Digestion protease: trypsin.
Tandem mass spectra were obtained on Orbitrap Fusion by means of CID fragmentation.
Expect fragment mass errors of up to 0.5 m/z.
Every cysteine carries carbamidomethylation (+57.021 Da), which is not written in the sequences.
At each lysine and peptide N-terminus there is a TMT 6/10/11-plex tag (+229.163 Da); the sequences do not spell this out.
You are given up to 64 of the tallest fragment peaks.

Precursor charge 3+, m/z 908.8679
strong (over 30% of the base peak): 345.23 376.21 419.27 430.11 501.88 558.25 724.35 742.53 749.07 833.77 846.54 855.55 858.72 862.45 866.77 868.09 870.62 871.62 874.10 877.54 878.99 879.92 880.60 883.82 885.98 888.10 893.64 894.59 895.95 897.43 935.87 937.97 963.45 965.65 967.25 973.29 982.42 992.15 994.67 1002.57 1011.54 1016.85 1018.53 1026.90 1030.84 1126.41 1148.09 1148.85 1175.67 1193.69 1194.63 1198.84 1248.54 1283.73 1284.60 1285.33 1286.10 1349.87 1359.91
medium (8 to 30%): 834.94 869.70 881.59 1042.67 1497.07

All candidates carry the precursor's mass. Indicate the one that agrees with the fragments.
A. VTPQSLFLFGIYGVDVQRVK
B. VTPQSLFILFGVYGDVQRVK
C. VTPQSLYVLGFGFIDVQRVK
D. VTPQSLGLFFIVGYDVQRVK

VTPQSLFILFGVYGDVQRVK, listed as B. The b and y ions that match come to 12 for A, 17 for B, 11 for C and 11 for D.

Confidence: 0.99
Labelled peaks: 1198.84 is y19^2+, 1002.57 is b7, 855.55 is b6, 1148.09 is y18^2+, 1030.84 is y7, 1349.87 is y10, 992.15 is y15^2+, 376.21 is y1, 742.53 is b5, 1193.69 is y8, 862.45 is y13^2+, 1194.63 is y8 M+1, 749.07 is y11^2+, 935.87 is y14^2+, 858.72 is y5, 1497.07 is y11